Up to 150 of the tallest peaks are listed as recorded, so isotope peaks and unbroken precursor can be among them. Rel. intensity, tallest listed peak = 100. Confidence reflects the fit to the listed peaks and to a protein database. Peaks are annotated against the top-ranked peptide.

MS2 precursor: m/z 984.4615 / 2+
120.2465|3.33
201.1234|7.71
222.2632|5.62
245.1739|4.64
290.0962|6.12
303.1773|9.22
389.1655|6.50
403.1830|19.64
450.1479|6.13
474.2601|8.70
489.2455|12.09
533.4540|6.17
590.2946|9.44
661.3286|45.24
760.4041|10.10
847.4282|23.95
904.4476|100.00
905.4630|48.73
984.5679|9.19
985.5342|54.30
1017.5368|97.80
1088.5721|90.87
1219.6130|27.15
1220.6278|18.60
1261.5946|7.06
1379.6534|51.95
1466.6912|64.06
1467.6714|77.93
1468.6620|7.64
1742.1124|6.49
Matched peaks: 904.4476 y9; 1017.5368 y10; 1088.5721 y11; 1466.6912 y14; 1379.6534 y13; 661.3286 y6; 1219.6130 y12; 847.4282 y8; 403.1830 b4; 489.2455 y4; 760.4041 y7; 590.2946 y5; 303.1773 y2; 201.1234 b2; 389.1655 int. SSDV; 450.1479 int. SC[Carbamidomethyl]MA
Sequence: LSSDVSC[Carbamidomethyl]MALGSVATGEQR
Estimated probability: 0.99
Modifications: carbamidomethylation on C7
Elemental formula: C78H134N24O31S2
Monoisotopic mass: 1966.9088 Da
Error: -0.2 ppm
Matched intensity: 69%
Residues the ladder does not order: L1-S2, S3-D4, G16-E17, Q18-R19

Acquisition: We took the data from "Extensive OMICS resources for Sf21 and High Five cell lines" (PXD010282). The study covers Spodoptera frugiperda and Trichoplusia ni. Recorded for this sample: strain: High Five; material: cells; extract: tryptic peptides, high pH reversed-phase prefractionated; method: MaxQuant Andromeda peak list, HCD FTMS. Digested with trypsin. Fragments with a clear isotope pattern were recalculated as singly charged ions.